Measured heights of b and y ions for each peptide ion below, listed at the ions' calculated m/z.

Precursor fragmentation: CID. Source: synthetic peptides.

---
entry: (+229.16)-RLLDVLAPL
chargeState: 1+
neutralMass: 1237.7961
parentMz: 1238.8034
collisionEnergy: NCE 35
ions:
  386.271: 3  # b(1)+
  499.355: 2  # b(2)+
  612.439: 7  # b(3)+
  727.466: 100  # b(4)+
  826.535: 10  # b(5)+
  939.619: 15  # b(6)+
  1010.656: 34  # b(7)+
  1107.709: 10  # b(8)+

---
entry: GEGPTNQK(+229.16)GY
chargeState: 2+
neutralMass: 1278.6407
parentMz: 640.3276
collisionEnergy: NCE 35
ions:
  239.103: 2  # y(2)+
  419.735: 7  # y(5)++
  442.193: 4  # b(5)+
  470.258: 2  # y(6)++
  518.785: 34  # y(7)++
  521.280: 33  # b(8)++
  547.296: 100  # y(8)++
  549.791: 19  # b(9)++
  556.236: 7  # b(6)+
  596.361: 48  # y(3)+
  611.817: 3  # y(9)++
  684.295: 5  # b(7)+
  724.419: 26  # y(4)+
  838.462: 20  # y(5)+
  939.510: 3  # y(6)+
  1036.562: 2  # y(7)+
  1093.584: 3  # y(8)+

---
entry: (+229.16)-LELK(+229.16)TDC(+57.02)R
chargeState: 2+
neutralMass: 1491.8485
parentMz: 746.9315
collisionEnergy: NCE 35
ions:
  335.150: 70  # y(2)+
  343.254: 2  # b(1)+
  454.745: 1  # y(5)++
  472.297: 9  # b(2)+
  511.287: 4  # y(6)++
  551.224: 2  # y(4)+
  575.808: 2  # y(7)++
  579.860: 7  # b(6)++
  585.381: 2  # b(3)+
  659.876: 8  # b(7)++
  908.482: 3  # y(5)+
  942.639: 6  # b(4)+
  1021.566: 3  # y(6)+
  1150.609: 5  # y(7)+
  1158.714: 100  # b(6)+
  1318.744: 3  # b(7)+

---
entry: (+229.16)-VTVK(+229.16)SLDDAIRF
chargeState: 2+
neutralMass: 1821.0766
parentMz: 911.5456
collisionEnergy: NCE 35
ions:
  322.187: 2  # y(2)+
  329.239: 6  # b(1)+
  430.286: 6  # b(2)+
  435.271: 1  # y(3)+
  506.309: 70  # y(4)+
  529.355: 4  # b(3)+
  543.868: 2  # b(6)++
  601.381: 12  # b(7)++
  621.336: 80  # y(5)+
  647.372: 2  # y(9)++
  658.895: 19  # b(8)++
  694.414: 16  # b(9)++
  696.906: 4  # y(10)++
  736.362: 8  # y(6)+
  747.430: 15  # y(11)++
  750.956: 10  # b(10)++
  829.006: 57  # b(11)++
  849.446: 5  # y(7)+
  886.613: 13  # b(4)+
  936.479: 12  # y(8)+
  973.645: 5  # b(5)+
  1086.729: 6  # b(6)+
  1201.756: 100  # b(7)+
  1293.736: 10  # y(9)+
  1316.783: 79  # b(8)+
  1387.820: 4  # b(9)+
  1392.805: 4  # y(10)+
  1493.853: 18  # y(11)+
  1500.904: 6  # b(10)+

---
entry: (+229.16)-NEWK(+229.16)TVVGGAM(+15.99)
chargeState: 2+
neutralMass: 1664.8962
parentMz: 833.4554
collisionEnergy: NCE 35
ions:
  344.213: 4  # b(1)+
  351.133: 3  # y(4)+
  450.202: 5  # y(5)+
  473.256: 14  # b(2)+
  549.270: 1  # y(6)+
  559.324: 16  # b(5)++
  608.858: 59  # b(6)++
  650.318: 4  # y(7)+
  658.392: 100  # b(7)++
  659.335: 8  # b(3)+
  686.903: 28  # b(8)++
  715.414: 51  # b(9)++
  750.932: 83  # b(10)++
  1007.576: 4  # y(8)+
  1016.593: 9  # b(4)+
  1117.641: 4  # b(5)+
  1193.655: 8  # y(9)+
  1216.709: 12  # b(6)+
  1315.777: 11  # b(7)+
  1322.698: 2  # y(10)+
  1372.799: 3  # b(8)+
  1429.820: 2  # b(9)+
  1500.858: 2  # b(10)+

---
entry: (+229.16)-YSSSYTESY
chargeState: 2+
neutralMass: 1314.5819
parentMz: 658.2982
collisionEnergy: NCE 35
ions:
  269.113: 46  # y(2)+
  393.234: 2  # b(1)+
  398.156: 5  # y(3)+
  499.203: 15  # y(4)+
  817.393: 37  # b(5)+
  918.441: 27  # b(6)+
  1047.483: 100  # b(7)+
  1134.515: 20  # b(8)+

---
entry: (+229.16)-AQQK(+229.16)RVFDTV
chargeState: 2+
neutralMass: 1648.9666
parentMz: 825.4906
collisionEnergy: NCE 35
ions:
  535.845: 3  # b(5)++
  557.324: 3  # b(3)+
  585.380: 2  # b(6)++
  658.914: 4  # b(7)++
  675.391: 1  # y(9)++
  716.427: 100  # b(8)++
  736.399: 2  # y(6)+
  766.951: 5  # b(9)++

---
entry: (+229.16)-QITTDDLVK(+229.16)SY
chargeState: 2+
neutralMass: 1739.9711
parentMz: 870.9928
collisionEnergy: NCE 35
ions:
  358.229: 38  # b(1)+
  471.313: 26  # b(2)+
  572.361: 14  # b(3)+
  626.371: 33  # y(3)+
  673.408: 7  # b(4)+
  692.382: 2  # y(10)++
  725.440: 15  # y(4)+
  736.940: 100  # b(9)++
  780.456: 36  # b(10)++
  788.435: 60  # b(5)+
  838.524: 71  # y(5)+
  903.462: 68  # b(6)+
  953.551: 55  # y(6)+
  1016.546: 18  # b(7)+
  1068.578: 15  # y(7)+
  1115.615: 28  # b(8)+
  1169.625: 16  # y(8)+
  1270.673: 35  # y(9)+
  1383.757: 23  # y(10)+

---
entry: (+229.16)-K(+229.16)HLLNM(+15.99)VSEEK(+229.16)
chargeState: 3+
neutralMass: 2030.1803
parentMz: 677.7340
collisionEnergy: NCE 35
ions:
  362.747: 20  # b(2)++
  376.276: 20  # y(1)+
  419.289: 40  # b(3)++
  475.831: 60  # b(4)++
  505.318: 40  # y(2)+
  532.853: 60  # b(5)++
  606.370: 100  # b(6)++
  634.361: 40  # y(3)+
  655.905: 80  # b(7)++
  721.393: 100  # y(4)+
  722.887: 60  # y(10)++
  724.487: 40  # b(2)+
  763.942: 40  # b(9)++
  820.461: 40  # y(5)+
  828.463: 40  # b(10)++

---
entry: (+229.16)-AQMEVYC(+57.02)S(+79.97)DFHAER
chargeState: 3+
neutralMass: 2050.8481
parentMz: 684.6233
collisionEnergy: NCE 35
ions:
  256.632: 5  # y(4)++
  301.207: 3  # b(1)+
  304.162: 5  # y(2)+
  330.167: 8  # y(5)++
  375.199: 20  # y(3)+
  387.680: 8  # y(6)++
  429.266: 16  # b(2)+
  471.179: 5  # y(7)++
  512.258: 19  # y(4)+
  551.195: 8  # y(8)++
  560.306: 18  # b(3)+
  632.726: 34  # y(9)++
  659.326: 30  # y(5)+
  689.349: 54  # b(4)+
  746.782: 2  # y(11)++
  774.353: 9  # y(6)+
  788.417: 100  # b(5)+
  812.302: 3  # y(12)++
  839.336: 23  # b(11)++
  874.854: 7  # b(12)++
  876.331: 2  # y(13)++
  939.375: 28  # b(13)++
  941.351: 11  # y(7)+
  951.481: 33  # b(6)+
  1101.382: 5  # y(8)+
  1111.511: 4  # b(7)+
  1264.445: 4  # y(9)+
  1393.537: 3  # b(9)+

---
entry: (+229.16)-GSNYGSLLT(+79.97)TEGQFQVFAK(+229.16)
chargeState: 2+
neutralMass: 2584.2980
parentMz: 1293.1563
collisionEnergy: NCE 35
ions:
  376.276: 12  # y(1)+
  447.313: 18  # y(2)+
  488.267: 14  # b(3)+
  594.381: 51  # y(3)+
  651.330: 20  # b(4)+
  692.377: 2  # y(10)++
  693.450: 23  # y(4)+
  708.351: 17  # b(5)+
  782.884: 1  # y(11)++
  795.383: 30  # b(6)+
  821.508: 18  # y(5)+
  839.426: 5  # y(12)++
  895.968: 1  # y(13)++
  908.468: 55  # b(7)+
  939.484: 6  # y(14)++
  968.577: 26  # y(6)+
  1021.552: 77  # b(8)+
  1049.527: 5  # y(16)++
  1096.635: 10  # y(7)+
  1106.548: 8  # y(17)++
  1150.064: 4  # y(18)++
  1153.657: 82  # y(8)+
  1202.566: 2  # b(9)+
  1282.699: 5  # y(9)+
  1383.747: 100  # y(10)+
  1432.656: 11  # b(11)+
  1489.677: 2  # b(12)+
  1564.761: 8  # y(11)+
  1617.736: 7  # b(13)+
  1677.845: 6  # y(12)+
  1764.804: 2  # b(14)+
  1790.929: 4  # y(13)+
  1877.961: 5  # y(14)+
  1892.863: 4  # b(15)+
  1934.983: 4  # y(15)+
  1991.931: 6  # b(16)+

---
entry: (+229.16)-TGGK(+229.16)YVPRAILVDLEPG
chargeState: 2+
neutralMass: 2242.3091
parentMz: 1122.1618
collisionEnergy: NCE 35
ions:
  659.406: 1  # b(8)++
  694.924: 2  # b(9)++
  742.398: 3  # y(7)+
  751.466: 4  # b(10)++
  802.519: 2  # b(4)+
  808.008: 8  # b(11)++
  857.543: 10  # b(12)++
  915.056: 100  # b(13)++
  957.057: 3  # y(16)++
  965.582: 4  # b(5)+
  971.598: 10  # b(14)++
  1036.119: 96  # b(15)++
  1064.651: 7  # b(6)+
  1082.620: 1  # y(10)+
  1084.646: 4  # b(16)++
  1179.673: 4  # y(11)+
  1441.805: 1  # y(13)+